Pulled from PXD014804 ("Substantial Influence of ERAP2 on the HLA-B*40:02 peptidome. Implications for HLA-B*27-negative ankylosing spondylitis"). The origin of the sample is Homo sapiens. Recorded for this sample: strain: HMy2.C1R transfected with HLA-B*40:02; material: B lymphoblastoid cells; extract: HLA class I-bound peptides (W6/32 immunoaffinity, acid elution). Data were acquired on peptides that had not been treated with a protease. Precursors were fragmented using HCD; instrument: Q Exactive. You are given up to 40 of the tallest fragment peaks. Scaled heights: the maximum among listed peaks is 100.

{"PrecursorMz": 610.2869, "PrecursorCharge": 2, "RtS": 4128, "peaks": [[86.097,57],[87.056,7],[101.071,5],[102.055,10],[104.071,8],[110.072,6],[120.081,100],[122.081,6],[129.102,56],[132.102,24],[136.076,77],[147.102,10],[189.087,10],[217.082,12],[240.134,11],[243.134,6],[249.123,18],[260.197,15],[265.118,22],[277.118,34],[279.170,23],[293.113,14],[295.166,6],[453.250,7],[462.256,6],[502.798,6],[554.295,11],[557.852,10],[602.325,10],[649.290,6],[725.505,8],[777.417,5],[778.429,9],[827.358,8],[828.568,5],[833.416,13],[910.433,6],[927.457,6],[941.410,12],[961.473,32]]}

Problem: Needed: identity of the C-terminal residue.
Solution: Leucine or isoleucine, i.e. L/I.

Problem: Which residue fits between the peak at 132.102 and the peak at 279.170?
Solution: The distance between the peaks is 147.068, which fits the residue mass of phenylalanine (F), 147.068.

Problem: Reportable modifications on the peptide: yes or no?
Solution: Nope.

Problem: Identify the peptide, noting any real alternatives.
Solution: YEKENYNFL
Certainty: near certain, 99%

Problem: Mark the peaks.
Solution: 120.081 -> imm(F) | 136.076 -> imm(Y) | 86.097 -> imm(L/I) | 132.102 -> y(1) | 279.170 -> y(2) | 265.118 -> a(2) | 293.113 -> b(2) | 102.055 -> imm(E) | 827.358 -> b(6) | 87.056 -> imm(N) | 927.457 -> y(7) | 910.433 -> y(7)-NH3